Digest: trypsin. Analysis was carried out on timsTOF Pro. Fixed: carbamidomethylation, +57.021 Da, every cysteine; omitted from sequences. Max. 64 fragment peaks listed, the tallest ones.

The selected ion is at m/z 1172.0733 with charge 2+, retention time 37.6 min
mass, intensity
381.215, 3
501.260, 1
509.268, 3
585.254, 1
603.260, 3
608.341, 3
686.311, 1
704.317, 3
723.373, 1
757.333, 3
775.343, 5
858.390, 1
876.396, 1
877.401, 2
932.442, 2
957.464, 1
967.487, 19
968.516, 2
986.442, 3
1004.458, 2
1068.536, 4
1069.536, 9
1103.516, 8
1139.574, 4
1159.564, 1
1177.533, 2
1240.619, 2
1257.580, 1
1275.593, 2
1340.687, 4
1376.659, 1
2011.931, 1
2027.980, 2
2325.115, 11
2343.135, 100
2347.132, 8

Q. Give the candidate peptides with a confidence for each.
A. TDVTGETATQVTATPFDVQAYK [99%]

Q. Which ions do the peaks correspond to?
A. y3 381.215, y4 509.268, y5 608.341, y6 723.373, y8 967.487, y9 1068.536, y10 1139.574, y11 1240.619, y19 2027.980, b6 603.260, b7 704.317, b8 775.343, b9 876.396, b10 1004.458, b11 1103.516, b13 1275.593, b14 1376.659, b6-H2O 585.254, b7-H2O 686.311, b8-H2O 757.333, b9-H2O 858.390, b10-H2O 986.442, b13-H2O 1257.580, p 2343.135

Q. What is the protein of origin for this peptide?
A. Acylamino-acid-releasing enzyme (CCNA_02065, A0A0H3C9P9), residues 127 to 148.